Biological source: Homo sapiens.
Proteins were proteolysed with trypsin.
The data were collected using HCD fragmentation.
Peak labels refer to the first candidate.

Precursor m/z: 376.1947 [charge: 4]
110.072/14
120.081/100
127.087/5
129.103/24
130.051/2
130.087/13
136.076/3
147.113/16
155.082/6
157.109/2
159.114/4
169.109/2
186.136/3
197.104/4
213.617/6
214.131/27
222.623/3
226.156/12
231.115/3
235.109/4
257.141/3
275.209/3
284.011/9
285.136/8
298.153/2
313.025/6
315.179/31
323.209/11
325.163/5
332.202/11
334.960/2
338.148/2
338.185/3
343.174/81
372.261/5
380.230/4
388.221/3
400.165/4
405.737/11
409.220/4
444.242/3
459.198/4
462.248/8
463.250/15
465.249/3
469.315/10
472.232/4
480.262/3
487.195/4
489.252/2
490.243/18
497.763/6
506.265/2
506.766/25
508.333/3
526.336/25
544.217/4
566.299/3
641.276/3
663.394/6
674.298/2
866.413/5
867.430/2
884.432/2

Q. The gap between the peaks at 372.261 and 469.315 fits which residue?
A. A residue mass of 97.053, that of proline (P), matches the observed gap of 97.054.

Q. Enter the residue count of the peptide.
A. It has 13 residues.

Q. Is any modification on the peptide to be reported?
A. Modifications to report: none.

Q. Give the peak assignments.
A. [(147.113, "y1 +K"), (275.209, "y2 +K"), (372.261, "y3 +P"), (469.315, "y4 +P"), (157.109, "y4+++"), (526.336, "y5 +G"), (663.394, "y6 +H"), (332.202, "y6++"), (405.737, "y7++ +F"), (463.250, "y8++ +D"), (506.766, "y9++ +S"), (214.131, "b2 +RG"), (343.174, "b3 +E"), (490.243, "b4 +F"), (129.103, "y1-H2O"), (130.087, "y1-NH3"), (497.763, "y9-H2O++"), (197.104, "b2-NH3"), (325.163, "b3-H2O"), (472.232, "b4-H2O"), (674.298, "b6-H2O"), (186.136, "a2"), (315.179, "a3"), (462.248, "a4"), (127.087, "internal GP-CO"), (155.082, "internal GP"), (226.156, "internal PK"), (235.109, "internal FS"), (257.141, "internal FH-CO"), (285.136, "internal FH"), (323.209, "internal PPK"), (380.230, "internal GPPK"), (400.165, "internal DFH"), (487.195, "internal SDFH"), (110.072, "immonium H"), (120.081, "immonium F")]

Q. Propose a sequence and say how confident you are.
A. RGEFSDFHGPPKK
Match confidence: confident

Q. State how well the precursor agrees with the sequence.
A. Calculated m/z: 376.1941; error: +1.6 ppm.

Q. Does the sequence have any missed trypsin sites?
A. 2, namely after R1 and K12.